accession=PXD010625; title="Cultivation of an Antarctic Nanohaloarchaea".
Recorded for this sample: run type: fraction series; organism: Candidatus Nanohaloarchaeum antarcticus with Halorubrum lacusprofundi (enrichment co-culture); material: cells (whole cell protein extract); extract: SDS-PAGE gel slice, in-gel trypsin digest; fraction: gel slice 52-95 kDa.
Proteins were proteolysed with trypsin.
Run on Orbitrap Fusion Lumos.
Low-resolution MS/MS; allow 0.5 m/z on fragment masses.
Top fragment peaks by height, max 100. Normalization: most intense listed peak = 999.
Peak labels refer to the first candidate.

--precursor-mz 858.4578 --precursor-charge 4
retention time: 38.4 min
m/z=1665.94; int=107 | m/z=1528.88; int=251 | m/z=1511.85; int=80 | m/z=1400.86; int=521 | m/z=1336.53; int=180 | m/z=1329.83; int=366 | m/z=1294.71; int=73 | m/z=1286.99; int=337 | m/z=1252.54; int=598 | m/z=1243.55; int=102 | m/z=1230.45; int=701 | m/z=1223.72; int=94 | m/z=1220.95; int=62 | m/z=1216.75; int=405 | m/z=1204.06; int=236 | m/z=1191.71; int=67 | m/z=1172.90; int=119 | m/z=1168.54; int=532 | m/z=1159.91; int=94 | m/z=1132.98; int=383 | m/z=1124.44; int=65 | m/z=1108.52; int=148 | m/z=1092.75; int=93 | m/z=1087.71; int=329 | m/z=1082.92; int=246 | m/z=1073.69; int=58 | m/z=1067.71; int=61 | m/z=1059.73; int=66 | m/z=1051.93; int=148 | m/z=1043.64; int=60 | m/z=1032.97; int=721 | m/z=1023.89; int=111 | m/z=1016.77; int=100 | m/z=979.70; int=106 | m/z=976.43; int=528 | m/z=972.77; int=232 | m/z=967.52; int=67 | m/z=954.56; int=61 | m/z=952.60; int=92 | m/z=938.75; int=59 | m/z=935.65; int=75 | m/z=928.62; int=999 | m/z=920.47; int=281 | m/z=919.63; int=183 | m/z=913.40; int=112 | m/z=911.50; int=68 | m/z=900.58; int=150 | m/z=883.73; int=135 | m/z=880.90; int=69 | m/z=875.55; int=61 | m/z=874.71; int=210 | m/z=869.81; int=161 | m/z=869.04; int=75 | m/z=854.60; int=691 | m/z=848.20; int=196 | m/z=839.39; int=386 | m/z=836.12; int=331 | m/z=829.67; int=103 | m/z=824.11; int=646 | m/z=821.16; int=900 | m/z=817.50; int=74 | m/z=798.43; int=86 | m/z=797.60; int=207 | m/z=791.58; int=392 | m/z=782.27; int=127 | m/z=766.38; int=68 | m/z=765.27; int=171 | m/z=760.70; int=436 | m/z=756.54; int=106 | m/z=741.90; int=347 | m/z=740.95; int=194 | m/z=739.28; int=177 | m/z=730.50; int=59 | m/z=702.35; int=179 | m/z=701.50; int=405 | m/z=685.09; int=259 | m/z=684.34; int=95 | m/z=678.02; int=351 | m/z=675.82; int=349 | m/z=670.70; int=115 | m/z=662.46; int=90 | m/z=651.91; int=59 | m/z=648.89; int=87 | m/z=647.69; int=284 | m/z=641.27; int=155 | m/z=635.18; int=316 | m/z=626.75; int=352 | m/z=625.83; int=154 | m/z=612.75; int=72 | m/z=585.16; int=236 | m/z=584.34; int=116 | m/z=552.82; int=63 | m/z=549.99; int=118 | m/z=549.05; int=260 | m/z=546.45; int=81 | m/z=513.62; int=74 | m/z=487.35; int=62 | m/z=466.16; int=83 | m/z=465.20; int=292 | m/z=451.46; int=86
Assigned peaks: 546.45: y4; 760.70: y6; 972.77: y8; 1087.71: y9; 1216.75: y10; 1329.83: y11; 1400.86: y12; 1528.88: y13; 765.27: y13^2; 1665.94: y14; 869.04: y15^2; 919.63: y16^2; 976.43: y17^2; 1032.97: y18^2; 1132.98: y20^2; 1168.54: y21^2; 1204.06: y22^2; 1252.54: y23^2; 880.90: y24^3; 662.46: b5; 791.58: b6; 928.62: b7; 513.62: b8^2; 549.05: b9^2; 584.34: b10^2; 684.34: b12^2; 740.95: b13^2; 797.60: b14^2; 848.20: b15^2; 883.73: b16^2; 678.02: b18^3; 1051.93: b19^2; 1172.90: b21^2; 1230.45: b22^2; 1286.99: b23^2; 1336.53: b24^2; 1511.85: y13-NH3; 911.50: b7-NH3; 874.71: b16-H2O^2; 635.18: b11^2 or b17^3
First choice: VRENYEHPAATVLLTAHQALEDLVLTKNER
Match confidence: near certain
Alternative assignments: none found
Error: +0.5 ppm
Order not shown by the fragments: V1-Y5, T11-V12, L25-T26, K27-R30